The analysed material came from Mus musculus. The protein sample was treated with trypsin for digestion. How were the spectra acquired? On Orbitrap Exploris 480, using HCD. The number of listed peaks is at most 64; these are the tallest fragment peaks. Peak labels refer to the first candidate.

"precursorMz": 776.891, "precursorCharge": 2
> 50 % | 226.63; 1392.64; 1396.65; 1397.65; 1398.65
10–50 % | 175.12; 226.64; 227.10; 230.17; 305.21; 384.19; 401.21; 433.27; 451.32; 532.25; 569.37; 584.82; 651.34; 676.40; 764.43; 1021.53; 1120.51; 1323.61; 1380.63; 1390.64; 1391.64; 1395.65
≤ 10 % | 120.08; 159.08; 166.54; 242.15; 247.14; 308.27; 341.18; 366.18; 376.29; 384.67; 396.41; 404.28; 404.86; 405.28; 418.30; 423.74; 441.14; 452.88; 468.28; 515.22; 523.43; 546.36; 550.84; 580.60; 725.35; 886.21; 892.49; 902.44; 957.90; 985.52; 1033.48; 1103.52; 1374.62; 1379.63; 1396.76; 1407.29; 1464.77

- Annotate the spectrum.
  175.12 is y1 | 305.21 is intact tag | 384.19 is y3-NH3 | 401.21 is y3 | 405.28 is a1 | 433.27 is b1 | 515.22 is y4-NH3 | 532.25 is y4 | 651.34 is b3 | 764.43 is b4 | 892.49 is b5 | 902.44 is y7 | 1021.53 is b6 | 1033.48 is y8 | 1120.51 is y9

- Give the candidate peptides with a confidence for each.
  #1 [TMTpro]-QSMLQEMPER, probability 0.99

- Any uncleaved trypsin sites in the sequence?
  Zero missed sites.

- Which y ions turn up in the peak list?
  y1, y3, y4, y7, y8 and y9.

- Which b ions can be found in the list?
  b1, b3, b4, b5 and b6.

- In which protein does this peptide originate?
  Ubiquinol-cytochrome-c reductase complex assembly factor 3 (Uqcc3, Q8K2T4), residues 36 to 45.